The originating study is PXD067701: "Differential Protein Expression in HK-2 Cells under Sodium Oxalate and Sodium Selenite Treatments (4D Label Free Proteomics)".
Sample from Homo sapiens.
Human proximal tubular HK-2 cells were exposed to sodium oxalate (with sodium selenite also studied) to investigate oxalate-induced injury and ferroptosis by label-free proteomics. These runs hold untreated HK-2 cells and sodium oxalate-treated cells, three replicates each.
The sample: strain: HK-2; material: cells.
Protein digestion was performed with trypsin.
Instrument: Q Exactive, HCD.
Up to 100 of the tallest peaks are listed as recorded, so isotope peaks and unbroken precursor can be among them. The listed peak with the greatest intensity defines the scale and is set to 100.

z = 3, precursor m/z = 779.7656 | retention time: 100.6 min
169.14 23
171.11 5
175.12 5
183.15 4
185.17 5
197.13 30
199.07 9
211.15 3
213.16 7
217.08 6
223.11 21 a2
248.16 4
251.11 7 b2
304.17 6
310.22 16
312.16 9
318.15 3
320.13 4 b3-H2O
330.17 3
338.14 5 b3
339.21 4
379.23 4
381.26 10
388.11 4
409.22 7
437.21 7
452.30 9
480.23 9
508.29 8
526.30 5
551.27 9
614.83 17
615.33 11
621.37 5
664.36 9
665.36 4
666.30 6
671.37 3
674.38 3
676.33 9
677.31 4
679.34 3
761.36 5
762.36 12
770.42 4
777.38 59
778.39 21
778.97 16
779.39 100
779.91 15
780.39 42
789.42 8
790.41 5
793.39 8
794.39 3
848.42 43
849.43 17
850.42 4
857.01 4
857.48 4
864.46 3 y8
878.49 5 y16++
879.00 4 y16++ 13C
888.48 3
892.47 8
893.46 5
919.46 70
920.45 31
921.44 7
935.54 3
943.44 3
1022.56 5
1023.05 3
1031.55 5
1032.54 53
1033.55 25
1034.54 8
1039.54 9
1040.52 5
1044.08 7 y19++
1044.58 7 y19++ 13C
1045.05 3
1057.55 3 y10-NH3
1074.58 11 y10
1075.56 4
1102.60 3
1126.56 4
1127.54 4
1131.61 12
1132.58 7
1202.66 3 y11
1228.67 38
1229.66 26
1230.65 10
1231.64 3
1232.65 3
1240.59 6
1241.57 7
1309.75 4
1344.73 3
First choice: SYSMIVNNLLKPISVEGSSK(+43.01)K
Match confidence: very low
Also possible: SYSMIVNNLLKPISVEGSSKK(+43.01) (very low)
Observed mass: 2336.275 Da